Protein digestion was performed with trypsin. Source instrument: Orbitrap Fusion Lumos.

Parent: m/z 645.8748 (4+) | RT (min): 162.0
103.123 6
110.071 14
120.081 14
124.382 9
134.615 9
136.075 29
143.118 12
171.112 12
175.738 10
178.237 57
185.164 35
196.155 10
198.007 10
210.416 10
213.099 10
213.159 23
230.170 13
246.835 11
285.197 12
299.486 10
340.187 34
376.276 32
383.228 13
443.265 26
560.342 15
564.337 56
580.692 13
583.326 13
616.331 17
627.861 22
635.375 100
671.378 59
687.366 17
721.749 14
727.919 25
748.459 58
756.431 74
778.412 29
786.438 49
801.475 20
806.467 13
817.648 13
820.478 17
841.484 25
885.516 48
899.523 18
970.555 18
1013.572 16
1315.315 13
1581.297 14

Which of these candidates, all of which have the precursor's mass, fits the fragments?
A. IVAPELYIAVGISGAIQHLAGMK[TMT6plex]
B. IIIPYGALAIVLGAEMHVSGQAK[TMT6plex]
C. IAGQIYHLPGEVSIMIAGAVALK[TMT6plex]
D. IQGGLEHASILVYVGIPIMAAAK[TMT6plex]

The answer is A, IVAPELYIAVGISGAIQHLAGMK[TMT6plex]. Matched b and y ions stand at 16 for A, 2 for B, 2 for C and 1 for D.

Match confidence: 99%
Peaks accounted for:
| m/z | ion |
|---|---|
| 110.071 | imm H |
| 136.075 | imm Y |
| 143.118 | int VA-CO |
| 171.112 | int VA |
| 185.164 | a2 |
| 213.159 | b2 |
| 230.170 | tag ion |
| 340.187 | int PEL |
| 376.276 | y1 |
| 443.265 | y6 2+ |
| 564.337 | y3 |
| 616.331 | int PELYI |
| 627.861 | y10 2+ |
| 635.375 | y4 |
| 671.378 | y11 2+ |
| 687.366 | int PELYIA |
| 727.919 | y12 2+ |
| 748.459 | y5 |
| 756.431 | y13 2+ |
| 786.438 | b7 |
| 841.484 | y15 2+ |
| 885.516 | y6 |
| 899.523 | b8 |
| 970.555 | b9 |
| 1013.572 | y7 |